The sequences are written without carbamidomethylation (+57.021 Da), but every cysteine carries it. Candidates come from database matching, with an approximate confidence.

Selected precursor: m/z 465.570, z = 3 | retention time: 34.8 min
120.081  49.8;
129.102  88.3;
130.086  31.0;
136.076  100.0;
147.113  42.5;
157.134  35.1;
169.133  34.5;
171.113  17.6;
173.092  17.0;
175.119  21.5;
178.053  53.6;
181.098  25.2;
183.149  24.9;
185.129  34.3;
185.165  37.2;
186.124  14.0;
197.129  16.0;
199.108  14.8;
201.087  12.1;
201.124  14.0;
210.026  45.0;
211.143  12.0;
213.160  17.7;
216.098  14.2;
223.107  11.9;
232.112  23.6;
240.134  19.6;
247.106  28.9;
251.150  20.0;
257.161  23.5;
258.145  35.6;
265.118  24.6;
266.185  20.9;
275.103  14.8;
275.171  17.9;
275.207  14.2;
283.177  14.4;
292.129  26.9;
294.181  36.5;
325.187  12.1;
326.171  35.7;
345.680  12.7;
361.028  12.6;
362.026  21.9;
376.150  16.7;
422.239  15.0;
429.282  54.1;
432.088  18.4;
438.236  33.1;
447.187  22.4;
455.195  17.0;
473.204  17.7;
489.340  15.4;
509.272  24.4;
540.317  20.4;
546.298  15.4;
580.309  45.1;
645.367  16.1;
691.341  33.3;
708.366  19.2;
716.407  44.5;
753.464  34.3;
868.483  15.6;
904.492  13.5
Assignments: none
Hits: no peptide assigned
Neutral mass: 1393.688 Da

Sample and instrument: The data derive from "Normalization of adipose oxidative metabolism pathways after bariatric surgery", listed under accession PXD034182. The analysed material came from Homo sapiens. Experimental condition: material: subcutaneous abdominal adipose tissue; clinical group: morbid obesity; time: baseline (at surgery). Proteins were digested with trypsin. MS2 spectra: HCD, acquired on Q Exactive HF.